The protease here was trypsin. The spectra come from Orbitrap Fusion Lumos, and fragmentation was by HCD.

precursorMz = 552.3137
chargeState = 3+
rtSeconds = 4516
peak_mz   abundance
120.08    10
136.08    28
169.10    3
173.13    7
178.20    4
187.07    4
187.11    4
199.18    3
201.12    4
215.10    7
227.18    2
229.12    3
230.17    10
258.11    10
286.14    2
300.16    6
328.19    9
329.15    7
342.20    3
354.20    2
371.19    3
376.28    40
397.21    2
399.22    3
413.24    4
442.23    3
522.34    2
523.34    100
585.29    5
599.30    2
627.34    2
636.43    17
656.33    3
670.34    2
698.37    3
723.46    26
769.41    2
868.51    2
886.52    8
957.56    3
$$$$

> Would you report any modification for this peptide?
Yes, a TMT 6/10/11-plex tag on K13.

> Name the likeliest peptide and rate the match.
VDIIADAAYSIFK[+229.1629] [99%]

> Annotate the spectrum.
376.28 -> y1, 523.34 -> y2, 636.43 -> y3, 723.46 -> y4, 886.52 -> y5, 957.56 -> y6, 215.10 -> b2, 328.19 -> b3, 627.34 -> b6, 698.37 -> b7, 769.41 -> b8, 868.51 -> y5-H2O, 187.11 -> a2, 173.13 -> internal-SI-CO, 187.07 -> internal-AD, 199.18 -> internal-II-CO, 201.12 -> internal-SI, 227.18 -> internal-II, 229.12 -> internal-DI, 258.11 -> internal-ADA, 300.16 -> internal-IAD, 329.15 -> internal-ADAA, 342.20 -> internal-DII, 371.19 -> internal-IADA, 413.24 -> internal-DIIA, 120.08 -> imm. F, 136.08 -> imm. Y, 230.17 -> intact tag